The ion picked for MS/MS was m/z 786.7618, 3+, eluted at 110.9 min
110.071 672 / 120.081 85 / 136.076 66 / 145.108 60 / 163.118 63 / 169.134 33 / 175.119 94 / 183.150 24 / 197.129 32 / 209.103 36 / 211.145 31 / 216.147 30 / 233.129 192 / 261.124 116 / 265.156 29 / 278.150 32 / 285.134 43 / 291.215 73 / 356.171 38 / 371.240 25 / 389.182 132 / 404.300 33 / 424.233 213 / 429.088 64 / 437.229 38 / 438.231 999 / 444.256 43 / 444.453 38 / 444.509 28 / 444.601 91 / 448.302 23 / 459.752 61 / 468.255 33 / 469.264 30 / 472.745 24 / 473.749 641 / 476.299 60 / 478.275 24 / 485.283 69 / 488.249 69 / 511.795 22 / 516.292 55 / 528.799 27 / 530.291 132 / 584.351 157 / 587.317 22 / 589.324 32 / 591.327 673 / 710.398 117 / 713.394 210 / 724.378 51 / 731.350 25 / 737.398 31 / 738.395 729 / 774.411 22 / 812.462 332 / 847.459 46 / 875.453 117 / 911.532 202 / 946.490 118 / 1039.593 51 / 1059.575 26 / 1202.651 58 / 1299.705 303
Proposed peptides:
* [iTRAQ4plex]-AFLDFHALPYQVVEVNPVR (0.99)
PTMs: an iTRAQ 4-plex tag on the N-terminus; Elemental formula: C109[13C]3H168N27[15N]O28; Intensity explained: 86%; Bond coverage: 16 of 18; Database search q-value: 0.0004; Protein: Prostaglandin E synthase 2 (PTGES2, Q9H7Z7); Location: 118-136; Organism: Homo sapiens
Fragment ions: {"110.07": "imm(H)", "120.08": "imm(F)", "136.08": "imm(Y)", "145.11": "cleaved tag", "169.13": "PV-CO internal", "175.12": "y1", "183.15": "LP-CO internal", "197.13": "PV internal", "209.10": "HA internal", "211.15": "LP internal", "216.15": "b1", "233.13": "PY-CO internal", "261.12": "PY internal", "285.13": "FH internal", "356.17": "FHA internal", "371.24": "y3", "389.18": "PYQ internal", "438.23": "b6^2+", "448.30": "a3", "468.26": "y4-NH3", "473.75": "b7^2+", "476.30": "b3", "485.28": "y4", "488.25": "PYQV internal", "530.29": "b8^2+", "584.35": "y5", "587.32": "PYQVV internal", "591.33": "b4", "710.40": "a5", "713.39": "y6", "724.38": "b11^2+", "738.40": "b5", "812.46": "y7", "847.46": "a6", "875.45": "b6", "911.53": "y8", "946.49": "b7", "1039.59": "y9", "1059.58": "b8", "1202.65": "y10", "1299.71": "y11"}

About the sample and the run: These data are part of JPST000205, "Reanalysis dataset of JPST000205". The sample was obtained from Homo sapiens. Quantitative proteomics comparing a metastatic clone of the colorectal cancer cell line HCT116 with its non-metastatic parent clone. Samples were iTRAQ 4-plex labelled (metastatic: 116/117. Experimental condition: strain: HCT116; material: cells; health: colorectal cancer; itraq mix: metastatic clone (116, 117) vs non-metastatic parent clone (114, 115). The proteins were cleaved with trypsin. The mass spectrometer used for acquisition was LTQ Orbitrap Velos.